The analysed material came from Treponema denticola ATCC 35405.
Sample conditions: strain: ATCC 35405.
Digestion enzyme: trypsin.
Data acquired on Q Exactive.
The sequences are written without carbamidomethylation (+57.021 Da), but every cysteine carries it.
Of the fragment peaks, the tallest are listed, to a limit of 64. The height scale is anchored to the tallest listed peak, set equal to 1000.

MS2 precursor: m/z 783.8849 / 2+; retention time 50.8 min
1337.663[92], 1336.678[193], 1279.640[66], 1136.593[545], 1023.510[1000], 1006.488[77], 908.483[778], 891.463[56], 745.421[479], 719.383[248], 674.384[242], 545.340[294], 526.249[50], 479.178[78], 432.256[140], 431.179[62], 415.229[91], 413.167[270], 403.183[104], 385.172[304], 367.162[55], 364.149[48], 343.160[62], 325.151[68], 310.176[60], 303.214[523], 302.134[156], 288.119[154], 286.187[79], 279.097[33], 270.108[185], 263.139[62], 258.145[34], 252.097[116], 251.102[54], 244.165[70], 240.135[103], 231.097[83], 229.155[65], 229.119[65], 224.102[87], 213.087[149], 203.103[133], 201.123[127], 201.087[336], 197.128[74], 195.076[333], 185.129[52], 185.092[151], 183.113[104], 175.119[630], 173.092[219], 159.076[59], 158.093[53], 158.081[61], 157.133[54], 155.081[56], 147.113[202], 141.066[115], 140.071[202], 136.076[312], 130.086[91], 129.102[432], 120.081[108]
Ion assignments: 136.076 Y immonium; 141.066 int TG-H2O; 158.093 y1-NH3; 159.076 int TG; 173.092 int GE(+14.02)-CO; 175.119 y1; 201.087 int GE(+14.02); 201.123 int LD-CO; 203.103 a2; 213.087 b2-H2O; 229.119 int LD; 231.097 b2; 240.135 int EK-H2O; 251.102 int DY-CO; 258.145 int EK; 270.108 b3-H2O; 279.097 int DY; 286.187 y2-NH3; 288.119 b3; 302.134 int TGE(+14.02); 303.214 y2; 364.149 int YAE; 403.183 a4; 413.167 b4-H2O; 415.229 y3-NH3; 431.179 b4; 432.256 y3; 479.178 int DYAE; 526.249 b5-H2O; 545.340 y4; 674.384 y5; 745.421 y6; 891.463 y7-NH3; 908.483 y7; 1006.488 y8-NH3; 1023.510 y8; 1136.593 y9; 1336.678 y11
Possible peptides:
1. ETGE(+14.02)LDYAEIEKR | probable, 90%
PTMs: methylation on E4 | Precursor mass error: -1.3 ppm | Backbone bonds with an ion: 11 of 12 | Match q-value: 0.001 | Organism: Treponema denticola